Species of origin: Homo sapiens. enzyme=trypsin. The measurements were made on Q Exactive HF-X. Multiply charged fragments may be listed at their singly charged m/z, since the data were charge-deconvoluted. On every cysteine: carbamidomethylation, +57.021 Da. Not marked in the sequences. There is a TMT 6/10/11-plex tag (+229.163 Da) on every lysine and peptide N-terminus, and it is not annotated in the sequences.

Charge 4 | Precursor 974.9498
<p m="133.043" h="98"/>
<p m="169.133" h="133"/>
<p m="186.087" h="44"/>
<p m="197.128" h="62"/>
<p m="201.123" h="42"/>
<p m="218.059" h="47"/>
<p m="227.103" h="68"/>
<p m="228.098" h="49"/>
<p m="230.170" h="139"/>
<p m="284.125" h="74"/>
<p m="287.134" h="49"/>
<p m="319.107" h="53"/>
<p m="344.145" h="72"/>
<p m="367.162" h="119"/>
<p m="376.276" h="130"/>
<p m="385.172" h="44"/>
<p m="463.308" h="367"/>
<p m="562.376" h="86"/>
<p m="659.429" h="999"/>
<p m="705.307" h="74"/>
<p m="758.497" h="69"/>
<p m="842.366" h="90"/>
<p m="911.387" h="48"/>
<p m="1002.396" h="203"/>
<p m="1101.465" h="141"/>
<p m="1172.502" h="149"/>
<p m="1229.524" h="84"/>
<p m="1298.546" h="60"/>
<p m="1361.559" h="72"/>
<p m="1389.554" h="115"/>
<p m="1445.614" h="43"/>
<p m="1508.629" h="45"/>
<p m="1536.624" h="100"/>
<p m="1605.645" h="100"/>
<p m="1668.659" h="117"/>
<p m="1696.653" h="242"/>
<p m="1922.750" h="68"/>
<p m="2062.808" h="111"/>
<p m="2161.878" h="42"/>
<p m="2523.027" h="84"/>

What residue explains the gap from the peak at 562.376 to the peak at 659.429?
Between the peaks lies a gap of 97.053, matching proline (P), for which the residue mass is 97.053.

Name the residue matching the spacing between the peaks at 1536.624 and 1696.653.
The residue matching the gap of 160.029 is cysteine (C) with carbamidomethylation, residue mass 160.031.

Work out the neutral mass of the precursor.
3895.770 Da; that is (m/z − 1.00728) times 4.

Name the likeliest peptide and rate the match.
ACEDHCVAGCFCPEGTVLDDIGQTGCVPVSK, 99%

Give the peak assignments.
133.04 = immonium C(cam); 169.13 = internal VP-CO; 186.09 = internal GQ; 197.13 = internal VP; 201.12 = internal TV; 218.06 = internal GC; 227.10 = internal PE; 230.17 = whole tag; 284.13 = internal PEG; 287.13 = internal GQT; 319.11 = internal TGC; 344.15 = internal LDD; 376.28 = y1+; 385.17 = internal PEGT; 463.31 = y2+; 562.38 = y3+; 659.43 = y4+; 705.31 = b4+; 758.50 = y5+; 842.37 = b5+; 1002.40 = b6+; 1101.47 = b7+; 1172.50 = b8+; 1229.52 = b9+; 1361.56 = a10+; 1389.55 = b10+; 1508.63 = a11+; 1536.62 = b11+; 1668.66 = a12+; 1696.65 = b12+; 1922.75 = b14+; 2062.81 = b16-H2O+; 2161.88 = b17-H2O+; 2523.03 = b20+

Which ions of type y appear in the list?
y1, y2, y3, y4 and y5.

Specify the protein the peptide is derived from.
Mucin-5AC (MUC5AC, P98088), residues 363 to 393.

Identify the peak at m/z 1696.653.
Peak at m/z 1696.653, assigned b12+: the first 12 residues (ACEDHCVAGCFC), charge 1+.